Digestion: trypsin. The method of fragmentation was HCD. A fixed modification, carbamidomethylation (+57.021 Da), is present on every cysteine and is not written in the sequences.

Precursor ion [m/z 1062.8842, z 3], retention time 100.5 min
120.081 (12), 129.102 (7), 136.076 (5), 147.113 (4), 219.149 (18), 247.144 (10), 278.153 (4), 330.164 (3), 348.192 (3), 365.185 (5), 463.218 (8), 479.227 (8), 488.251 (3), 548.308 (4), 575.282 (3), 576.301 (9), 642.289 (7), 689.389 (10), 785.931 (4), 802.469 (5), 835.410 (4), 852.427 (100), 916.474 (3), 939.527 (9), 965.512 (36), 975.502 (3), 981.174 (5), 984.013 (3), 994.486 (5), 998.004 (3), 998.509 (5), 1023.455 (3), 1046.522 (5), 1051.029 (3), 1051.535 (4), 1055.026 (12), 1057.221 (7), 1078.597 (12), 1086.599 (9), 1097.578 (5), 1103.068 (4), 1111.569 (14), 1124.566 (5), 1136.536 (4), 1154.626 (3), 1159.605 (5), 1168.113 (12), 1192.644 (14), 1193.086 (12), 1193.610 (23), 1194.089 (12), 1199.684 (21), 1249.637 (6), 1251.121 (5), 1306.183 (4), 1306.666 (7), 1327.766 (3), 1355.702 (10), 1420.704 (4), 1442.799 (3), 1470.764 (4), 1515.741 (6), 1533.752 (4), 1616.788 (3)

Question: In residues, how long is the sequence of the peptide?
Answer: The peptide is 26 residues long.

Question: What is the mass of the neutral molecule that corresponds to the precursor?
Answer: By the relation M = (m/z − 1.00728) × 3, M is 3185.631 Da.

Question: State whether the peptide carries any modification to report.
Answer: No, none.

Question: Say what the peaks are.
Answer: 120.081 imm F, 129.102 y1-H2O+, 136.076 imm Y, 147.113 y1+, 219.149 a2+, 247.144 b2+, 278.153 y2+, 330.164 internal TDL, 348.192 b3+, 365.185 y3+, 463.218 b4+, 479.227 y4+, 488.251 internal PLYN, 548.308 a5+, 575.282 internal PLYNS, 576.301 b5+, 642.289 y5+, 689.389 b6+, 785.931 b13++, 802.469 b7+, 835.410 y7-NH3+, 852.427 y7+, 916.474 b15++, 939.527 b8+, 965.512 y8+, 994.486 y16++, 998.004 b16++, 998.509 b16++ isotope, 1046.522 b17-NH3++, 1051.029 y17++, 1051.535 y17++ isotope, 1055.026 b17++, 1078.597 y9+, 1086.599 b9+, 1111.569 b18++, 1124.566 y18++, 1159.605 b19-NH3++, 1168.113 b19++, 1192.644 y10+, 1193.086 y19++, 1199.684 b10+, 1249.637 y20++, 1306.183 y21++, 1327.766 b11+, 1355.702 y11+, 1442.799 b12+, 1470.764 y24++, 1515.741 y12+, 1616.788 y13+

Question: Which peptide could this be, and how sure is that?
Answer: FVTDLLLHFIKDQTCYNIIPLYNSMK
Probability: 99%